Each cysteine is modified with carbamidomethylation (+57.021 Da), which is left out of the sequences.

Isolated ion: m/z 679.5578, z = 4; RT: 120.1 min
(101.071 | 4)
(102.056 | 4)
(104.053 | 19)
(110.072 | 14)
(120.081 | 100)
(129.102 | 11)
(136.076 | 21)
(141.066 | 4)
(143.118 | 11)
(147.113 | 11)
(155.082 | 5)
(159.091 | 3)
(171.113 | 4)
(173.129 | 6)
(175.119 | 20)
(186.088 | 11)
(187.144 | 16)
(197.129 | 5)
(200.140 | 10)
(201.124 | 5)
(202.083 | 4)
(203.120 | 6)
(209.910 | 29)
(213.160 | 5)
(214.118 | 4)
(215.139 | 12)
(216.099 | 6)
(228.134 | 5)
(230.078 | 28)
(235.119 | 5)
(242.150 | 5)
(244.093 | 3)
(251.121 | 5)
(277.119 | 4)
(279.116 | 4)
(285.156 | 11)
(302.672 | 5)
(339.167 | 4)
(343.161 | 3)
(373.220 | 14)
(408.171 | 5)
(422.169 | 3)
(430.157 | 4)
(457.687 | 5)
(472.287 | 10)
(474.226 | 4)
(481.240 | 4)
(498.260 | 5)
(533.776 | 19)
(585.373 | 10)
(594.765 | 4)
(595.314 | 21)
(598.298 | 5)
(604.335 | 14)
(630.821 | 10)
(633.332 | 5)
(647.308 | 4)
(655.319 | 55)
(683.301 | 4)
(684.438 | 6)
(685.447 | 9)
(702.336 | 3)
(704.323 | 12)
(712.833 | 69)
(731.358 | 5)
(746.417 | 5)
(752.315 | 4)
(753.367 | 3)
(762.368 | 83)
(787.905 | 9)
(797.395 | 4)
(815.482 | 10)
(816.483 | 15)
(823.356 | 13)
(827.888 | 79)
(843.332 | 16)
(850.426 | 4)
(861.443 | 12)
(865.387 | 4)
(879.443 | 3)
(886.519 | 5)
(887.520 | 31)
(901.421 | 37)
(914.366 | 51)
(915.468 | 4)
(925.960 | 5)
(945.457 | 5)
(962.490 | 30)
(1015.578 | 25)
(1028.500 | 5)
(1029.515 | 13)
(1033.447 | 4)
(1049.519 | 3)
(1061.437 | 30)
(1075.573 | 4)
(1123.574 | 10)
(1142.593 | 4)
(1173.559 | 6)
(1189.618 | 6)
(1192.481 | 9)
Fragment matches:
m/z 102.056: Imm-E
m/z 104.053: Imm-M
m/z 110.072: Imm-H
m/z 120.081: Imm-F
m/z 136.076: Imm-Y
m/z 175.119: y1
m/z 187.144: a2
m/z 197.129: b2-H2O
m/z 202.083: int DN-CO
m/z 215.139: b2
m/z 216.099: int NE-CO
m/z 230.078: int DN
m/z 244.093: int NE
m/z 251.121: int FM-CO
m/z 279.116: int FM
m/z 302.672: y4++
m/z 422.169: b7++
m/z 430.157: int DNEA
m/z 457.687: b8++
m/z 474.226: y3-NH3
m/z 481.240: b4
m/z 498.260: y7++
m/z 533.776: y8++
m/z 598.298: y9++
m/z 604.335: y4
m/z 655.319: y10++
m/z 683.301: b6
m/z 702.336: y5-NH3
m/z 704.323: y11-NH3++
m/z 712.833: y11++
m/z 753.367: y12-H2O++
m/z 762.368: y12++
m/z 827.888: y13++
m/z 843.332: b7
m/z 901.421: y14++
m/z 914.366: b8
m/z 1033.447: a9
m/z 1049.519: y8-NH3
m/z 1061.437: b9
m/z 1192.481: b10
Hits:
* TLEHSDCAFMVDNEAIYDICRR - very strong
Modified residues: only the fixed ones
Formula: C113H175N33O39S3
Calculated mass: 2714.1887 Da
Precursor mass error: +4.9 ppm
Intensity explained: 61%
Observed mass: 2714.202 Da
Stretches of unproven order: T1-L2, E3-H4, S5-D6, I16-D18, I19-R21

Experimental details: The biological material was derived from Homo sapiens. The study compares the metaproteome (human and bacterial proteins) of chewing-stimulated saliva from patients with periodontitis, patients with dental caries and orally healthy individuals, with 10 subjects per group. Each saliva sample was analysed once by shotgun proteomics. Experimental condition: material: stimulated saliva; extract: LysC and trypsin digest; method: nano-LC C18 reversed phase, Q Exactive HF, top12 DDA HCD. Peptides were fragmented with HCD.